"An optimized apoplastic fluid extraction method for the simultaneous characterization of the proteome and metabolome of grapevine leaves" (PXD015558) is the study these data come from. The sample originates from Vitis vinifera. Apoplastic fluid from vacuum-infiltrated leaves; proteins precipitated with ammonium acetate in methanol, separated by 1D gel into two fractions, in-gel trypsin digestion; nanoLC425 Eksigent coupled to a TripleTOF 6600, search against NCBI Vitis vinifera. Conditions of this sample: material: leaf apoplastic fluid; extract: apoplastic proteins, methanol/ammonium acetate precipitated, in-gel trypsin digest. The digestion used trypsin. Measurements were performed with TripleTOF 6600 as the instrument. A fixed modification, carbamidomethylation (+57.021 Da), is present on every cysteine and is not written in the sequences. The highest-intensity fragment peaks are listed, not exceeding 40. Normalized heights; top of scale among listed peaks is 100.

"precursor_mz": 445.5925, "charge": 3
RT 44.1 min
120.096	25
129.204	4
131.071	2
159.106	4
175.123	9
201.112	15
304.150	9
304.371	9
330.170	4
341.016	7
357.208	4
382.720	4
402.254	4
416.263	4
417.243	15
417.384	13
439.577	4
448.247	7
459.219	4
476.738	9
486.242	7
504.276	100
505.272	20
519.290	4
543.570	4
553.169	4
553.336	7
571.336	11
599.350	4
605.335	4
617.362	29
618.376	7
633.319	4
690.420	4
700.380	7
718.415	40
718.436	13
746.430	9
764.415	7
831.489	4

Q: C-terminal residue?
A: Arginine (R).

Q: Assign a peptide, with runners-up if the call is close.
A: LKDLTFLSLER - secure

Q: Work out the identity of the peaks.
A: 175.123 y1, 304.150 y2, 330.170 DLT internal, 357.208 b3, 382.720 y6²⁺, 416.263 b7²⁺, 417.243 y3, 439.577 prec-H2O³⁺, 504.276 y4, 505.272 y4 iso1, 553.336 b5-H2O, 571.336 b5, 599.350 y5-H2O, 617.362 y5, 618.376 y5 iso1, 690.420 a6, 700.380 b6-H2O, 718.415 b6, 746.430 y6-H2O, 764.415 y6, 831.489 b7